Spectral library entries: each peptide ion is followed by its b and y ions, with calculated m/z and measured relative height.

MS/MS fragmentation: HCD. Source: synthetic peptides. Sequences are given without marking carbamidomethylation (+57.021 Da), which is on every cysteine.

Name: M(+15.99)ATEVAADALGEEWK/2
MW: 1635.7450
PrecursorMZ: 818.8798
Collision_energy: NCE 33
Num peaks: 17
147.113 14 y1
219.080 93 b2
320.127 28 b3
333.192 30 y2
449.170 25 b4
462.235 13 y3
548.238 8 b5
591.277 10 y4
648.299 47 y5
761.383 22 y6
832.420 34 y7
947.447 29 y8
1018.484 54 y9
1089.521 100 y10
1188.589 38 y11
1317.632 28 y12
1418.680 26 y13

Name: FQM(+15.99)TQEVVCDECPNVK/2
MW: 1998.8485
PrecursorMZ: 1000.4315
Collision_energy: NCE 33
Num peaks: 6
147.113 55 y1
246.181 22 y2
276.134 48 b2
423.170 23 b3
457.277 100 y4
652.276 14 b5

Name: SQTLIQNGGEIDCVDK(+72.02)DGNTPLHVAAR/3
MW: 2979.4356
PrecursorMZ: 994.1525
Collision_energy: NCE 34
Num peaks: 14
175.119 54 y1
216.098 81 b2
246.156 21 y2
317.146 83 b3
317.193 62 y3
416.262 38 y4
430.230 21 b4
553.320 41 y5
763.457 100 y7
864.505 16 y8
1035.569 90 y10
1150.596 38 y11
1350.712 25 y12
1465.739 44 y13

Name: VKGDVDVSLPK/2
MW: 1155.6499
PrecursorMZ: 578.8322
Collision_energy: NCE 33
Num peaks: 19
147.113 9 y1
228.171 13 b2
244.166 73 y2
285.192 2 b3
357.250 8 y3
400.219 6 b4
444.282 9 y4
499.287 2 b5
529.298 60 y10^2
543.350 11 y5
614.314 6 b6
658.377 6 y6
713.383 2 b7
757.445 10 y7
800.415 4 b8
872.472 6 y8
913.499 7 b9
929.494 100 y9
1057.589 6 y10